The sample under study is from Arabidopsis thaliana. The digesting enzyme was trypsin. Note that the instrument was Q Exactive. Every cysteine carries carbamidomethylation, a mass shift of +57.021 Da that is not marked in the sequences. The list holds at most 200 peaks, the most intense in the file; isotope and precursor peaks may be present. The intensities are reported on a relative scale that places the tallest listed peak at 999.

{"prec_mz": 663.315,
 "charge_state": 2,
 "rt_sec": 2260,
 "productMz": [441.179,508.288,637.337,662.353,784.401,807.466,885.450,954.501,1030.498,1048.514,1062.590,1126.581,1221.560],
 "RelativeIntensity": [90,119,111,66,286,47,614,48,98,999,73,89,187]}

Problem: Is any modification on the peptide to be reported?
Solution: None to report.

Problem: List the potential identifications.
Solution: NYYTFEYGLR
Estimated confidence: 0.99
Lower-ranked matches: none in contention

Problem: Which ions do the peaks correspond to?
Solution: 508.288 y4 | 637.337 y5 | 784.401 y6 | 885.450 y7 | 1048.514 y8 | 441.179 b3 | 1030.498 y8-H2O

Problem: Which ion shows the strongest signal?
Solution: The peak at m/z 1048.514 comes from y8, that is, the last 8 residues (YTFEYGLR), charge 1+.

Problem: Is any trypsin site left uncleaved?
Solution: Zero missed sites.